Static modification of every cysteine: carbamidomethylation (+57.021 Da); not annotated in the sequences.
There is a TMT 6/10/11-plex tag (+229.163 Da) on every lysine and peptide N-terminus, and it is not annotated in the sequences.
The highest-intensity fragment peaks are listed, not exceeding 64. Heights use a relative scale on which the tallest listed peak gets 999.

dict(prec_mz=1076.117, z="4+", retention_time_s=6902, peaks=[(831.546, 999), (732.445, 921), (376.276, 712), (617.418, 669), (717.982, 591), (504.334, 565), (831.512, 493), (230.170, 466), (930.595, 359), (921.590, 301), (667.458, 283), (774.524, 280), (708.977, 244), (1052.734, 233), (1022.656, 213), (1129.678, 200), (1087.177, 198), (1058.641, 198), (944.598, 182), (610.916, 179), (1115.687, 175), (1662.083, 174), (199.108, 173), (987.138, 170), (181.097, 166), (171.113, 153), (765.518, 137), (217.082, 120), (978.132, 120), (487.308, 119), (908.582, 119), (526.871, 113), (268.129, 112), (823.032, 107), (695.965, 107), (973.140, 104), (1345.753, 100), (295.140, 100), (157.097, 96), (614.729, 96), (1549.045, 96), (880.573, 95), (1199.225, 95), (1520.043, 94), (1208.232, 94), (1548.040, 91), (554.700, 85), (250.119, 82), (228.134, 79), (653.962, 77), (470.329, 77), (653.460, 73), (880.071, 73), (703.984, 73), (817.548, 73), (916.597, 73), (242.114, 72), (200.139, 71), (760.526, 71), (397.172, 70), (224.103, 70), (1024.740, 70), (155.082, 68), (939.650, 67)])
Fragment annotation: int. GP at 155.082, int. PT-CO at 171.113, int. PT-H2O at 181.097, int. PT at 199.108, int. IN-CO at 200.139, int. SE at 217.082, int. GPS-H2O at 224.103, int. IN at 228.134, cleaved tag at 230.170, int. GPS at 242.114, y1 at 376.276, b4++ at 470.329, y2-NH3 at 487.308, y2 at 504.334, b5++ at 526.871, b11+++ at 554.700, b7++ at 610.916, y3 at 617.418, b8++ at 667.458, b9-H2O++ at 708.977, b9++ at 717.982, y4 at 732.445, b10-H2O++ at 765.518, b10++ at 774.524, b11-NH3++ at 823.032, y5 at 831.512, b11++ at 831.546, b12++ at 880.071, b12++ isotope at 880.573, b13-H2O++ at 921.590, b13++ at 930.595, b4 at 939.650, y6 at 944.598, b14-H2O++ at 978.132, b14++ at 987.138, b15++ at 1022.656, a5 at 1024.740, b5 at 1052.734, y7 at 1058.641, b16++ at 1087.177, b17++ at 1115.687, y8 at 1129.678, b19-NH3++ at 1199.225, y10 at 1345.753, a10 at 1520.043, b10 at 1548.040, b10 isotope at 1549.045, b11 at 1662.083
Interpretation: RKPVLPALTINPTIAEGPSPTSEGASEANLVDLQK (prob. 99%)
Modifications: only the fixed ones; Calculated mass: 4300.4251 Da; Intensity explained: 89%; Bond coverage: 22 of 34; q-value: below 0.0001; From protein: Dual specificity mitogen-activated protein kinase kinase 2 (MAP2K2, P36507); Position in protein: 5-39; Taxon: Homo sapiens; Order taken from the database: R1-V4, P6-A7, P18-A25, S26-E27

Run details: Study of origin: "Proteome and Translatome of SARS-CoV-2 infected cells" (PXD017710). Organism of origin: Homo sapiens. The sample: run type: fraction series; material: cells; fraction: 6. Digest: trypsin. The mass spectrometer used was Q Exactive HF, with HCD as the fragmentation method.